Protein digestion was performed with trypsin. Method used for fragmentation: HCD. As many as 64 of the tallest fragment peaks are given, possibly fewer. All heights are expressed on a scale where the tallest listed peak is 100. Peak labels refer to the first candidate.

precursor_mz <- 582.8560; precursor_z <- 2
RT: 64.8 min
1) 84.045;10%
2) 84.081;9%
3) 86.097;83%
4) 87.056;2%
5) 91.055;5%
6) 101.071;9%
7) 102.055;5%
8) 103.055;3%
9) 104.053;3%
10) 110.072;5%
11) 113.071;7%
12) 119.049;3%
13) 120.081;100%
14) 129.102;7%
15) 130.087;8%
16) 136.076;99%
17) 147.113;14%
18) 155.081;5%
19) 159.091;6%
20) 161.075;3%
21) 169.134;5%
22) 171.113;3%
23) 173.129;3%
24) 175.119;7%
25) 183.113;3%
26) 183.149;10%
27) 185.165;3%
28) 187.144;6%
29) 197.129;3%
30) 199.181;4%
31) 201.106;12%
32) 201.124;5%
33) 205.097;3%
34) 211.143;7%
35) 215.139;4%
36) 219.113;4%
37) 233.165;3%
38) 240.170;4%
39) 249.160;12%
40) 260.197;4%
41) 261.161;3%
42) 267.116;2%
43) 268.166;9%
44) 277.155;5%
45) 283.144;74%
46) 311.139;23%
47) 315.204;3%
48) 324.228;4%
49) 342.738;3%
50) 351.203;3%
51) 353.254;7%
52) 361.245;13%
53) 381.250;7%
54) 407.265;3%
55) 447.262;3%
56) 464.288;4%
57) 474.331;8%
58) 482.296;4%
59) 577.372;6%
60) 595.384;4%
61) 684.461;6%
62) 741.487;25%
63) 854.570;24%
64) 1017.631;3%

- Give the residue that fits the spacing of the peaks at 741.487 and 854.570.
  The residue mass of leucine or isoleucine (L/I) is 113.084, which matches the gap of 113.083.

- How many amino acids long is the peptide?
  The peptide is 10 residues long.

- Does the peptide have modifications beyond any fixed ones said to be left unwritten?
  No, none.

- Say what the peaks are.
  K-NH3 immonium at 84.081 | L/I immonium at 86.097 | F immonium at 120.081 | y1-H2O at 129.102 | y1-NH3 at 130.087 | Y immonium at 136.076 | y1 at 147.113 | int GP at 155.081 | int LG at 171.113 | int PI-CO at 183.149 | int IT-CO at 187.144 | int IT-H2O at 197.129 | int PI at 211.143 | int IT at 215.139 | int YL-CO at 249.160 | y2 at 260.197 | int LGP at 268.166 | int YL at 277.155 | a2 at 283.144 | b2 at 311.139 | int PII at 324.228 | y6++ at 342.738 | y3 at 361.245 | int LGPI at 381.250 | y4 at 474.331 | y6 at 684.461 | y7 at 741.487 | y8 at 854.570 | y9 at 1017.631

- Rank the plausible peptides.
  #1 FYLGPIITIK 0.99

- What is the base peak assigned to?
  The signal at m/z 120.081 is annotated F immonium: the immonium ion of phenylalanine.

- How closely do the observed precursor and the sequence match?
  +1.7 ppm, based on a calculated m/z of 582.8550.